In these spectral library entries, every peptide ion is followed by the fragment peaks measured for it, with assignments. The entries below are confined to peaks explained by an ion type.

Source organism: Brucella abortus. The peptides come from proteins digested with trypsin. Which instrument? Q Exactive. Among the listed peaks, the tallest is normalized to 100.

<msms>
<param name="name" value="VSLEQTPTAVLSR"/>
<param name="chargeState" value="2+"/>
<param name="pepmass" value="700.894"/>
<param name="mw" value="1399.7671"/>
<peakList>
<peak mz="159.11" intensity="9" ion="a2"/>
<peak mz="169.10" intensity="19" ion="b2-H2O"/>
<peak mz="173.13" intensity="3" ion="internal SL-CO"/>
<peak mz="175.12" intensity="6" ion="y1"/>
<peak mz="187.11" intensity="11" ion="b2"/>
<peak mz="201.12" intensity="8" ion="internal SL"/>
<peak mz="243.14" intensity="10" ion="internal LE"/>
<peak mz="258.11" intensity="4" ion="internal EQ"/>
<peak mz="262.15" intensity="3" ion="y2"/>
<peak mz="282.18" intensity="22" ion="b3-H2O"/>
<peak mz="300.19" intensity="4" ion="b3"/>
<peak mz="330.17" intensity="5" ion="internal SLE"/>
<peak mz="372.23" intensity="2" ion="y7²⁺"/>
<peak mz="375.24" intensity="10" ion="y3"/>
<peak mz="401.24" intensity="3" ion="a4"/>
<peak mz="429.23" intensity="3" ion="b4"/>
<peak mz="474.30" intensity="3" ion="y4"/>
<peak mz="545.34" intensity="3" ion="y5"/>
<peak mz="646.39" intensity="3" ion="y6"/>
<peak mz="743.44" intensity="100" ion="y7"/>
<peak mz="844.48" intensity="49" ion="y8"/>
<peak mz="954.54" intensity="8" ion="y9-H2O"/>
<peak mz="955.53" intensity="12" ion="y9-NH3"/>
<peak mz="972.55" intensity="36" ion="y9"/>
<peak mz="1083.58" intensity="6" ion="y10-H2O"/>
<peak mz="1101.59" intensity="28" ion="y10"/>
<peak mz="1214.66" intensity="8" ion="y11"/>
</peakList>
</msms>
Assignment confidence: firm

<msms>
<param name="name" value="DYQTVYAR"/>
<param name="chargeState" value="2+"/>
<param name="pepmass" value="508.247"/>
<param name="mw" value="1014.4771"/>
<peakList>
<peak mz="136.08" intensity="35" ion="imm(Y)"/>
<peak mz="158.09" intensity="2" ion="y1-NH3"/>
<peak mz="173.13" intensity="3" ion="internal TV-CO"/>
<peak mz="175.12" intensity="18" ion="y1"/>
<peak mz="201.12" intensity="3" ion="internal TV"/>
<peak mz="229.13" intensity="3" ion="y2-NH3"/>
<peak mz="246.16" intensity="10" ion="y2"/>
<peak mz="251.10" intensity="100" ion="a2"/>
<peak mz="261.09" intensity="2" ion="b2-H2O"/>
<peak mz="279.10" intensity="10" ion="b2"/>
<peak mz="360.20" intensity="11" ion="y6-H2O²⁺"/>
<peak mz="392.19" intensity="9" ion="y3-NH3"/>
<peak mz="409.22" intensity="33" ion="y3"/>
<peak mz="490.19" intensity="3" ion="b4-H2O"/>
<peak mz="609.34" intensity="72" ion="y5"/>
<peak mz="719.39" intensity="12" ion="y6-H2O"/>
<peak mz="720.37" intensity="23" ion="y6-NH3"/>
<peak mz="737.39" intensity="43" ion="y6"/>
</peakList>
</msms>
Assignment confidence: firm